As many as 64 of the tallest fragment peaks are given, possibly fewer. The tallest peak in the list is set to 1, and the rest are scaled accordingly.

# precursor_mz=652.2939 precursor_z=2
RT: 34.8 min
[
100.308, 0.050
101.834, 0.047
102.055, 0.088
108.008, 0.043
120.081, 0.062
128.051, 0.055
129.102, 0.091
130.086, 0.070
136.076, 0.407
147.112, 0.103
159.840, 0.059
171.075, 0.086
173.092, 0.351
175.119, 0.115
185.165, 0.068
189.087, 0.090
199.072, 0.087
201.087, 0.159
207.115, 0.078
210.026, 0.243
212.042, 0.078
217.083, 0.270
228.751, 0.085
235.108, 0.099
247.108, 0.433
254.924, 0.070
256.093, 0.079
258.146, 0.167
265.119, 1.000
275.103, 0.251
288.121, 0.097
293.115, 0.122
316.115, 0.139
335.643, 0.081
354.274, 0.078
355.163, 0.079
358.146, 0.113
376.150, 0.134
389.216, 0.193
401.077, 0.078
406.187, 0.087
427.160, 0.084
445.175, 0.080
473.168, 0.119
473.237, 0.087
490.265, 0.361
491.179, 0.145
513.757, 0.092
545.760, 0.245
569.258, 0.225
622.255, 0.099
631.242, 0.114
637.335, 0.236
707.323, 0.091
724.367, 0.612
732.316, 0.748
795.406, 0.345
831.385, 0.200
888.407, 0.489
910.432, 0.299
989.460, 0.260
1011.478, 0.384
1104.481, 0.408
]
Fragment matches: {"147.112": "y1", "389.216": "y3", "490.265": "y4", "637.335": "y5", "724.367": "y6", "795.406": "y7", "910.432": "y8", "1011.478": "y9", "293.115": "b2", "129.102": "y1-H2O", "130.086": "y1-NH3", "258.146": "y2-NH3", "473.237": "y4-NH3", "275.103": "b2-H2O", "376.150": "b3-H2O", "491.179": "b4-H2O", "102.055": "a1", "265.119": "a2", "189.087": "TD-CO internal", "199.072": "TD-H2O internal", "207.115": "SF-CO internal", "217.083": "TD internal", "235.108": "SF internal", "288.121": "TDA internal", "120.081": "imm. F", "136.076": "imm. Y"}
Candidates, best first:
1. EYTDASFTNQK 99%
Mods: none; Precursor error: +0.3 ppm; Intensity explained: 50%; Cleavages seen: 8 of 10; Source protein: Ceruloplasmin (LOC113918504, A0A6J2CL08); Species: Zalophus californianus; Measured neutral mass: 1302.573 Da; Order not shown by the fragments: E1-Y2, N9-Q10

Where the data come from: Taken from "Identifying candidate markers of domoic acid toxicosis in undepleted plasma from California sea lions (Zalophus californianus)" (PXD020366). Sample species: Zalophus californianus. Recorded for this sample: material: plasma, undepleted. Proteolysis: trypsin. Acquired on Orbitrap Fusion Lumos.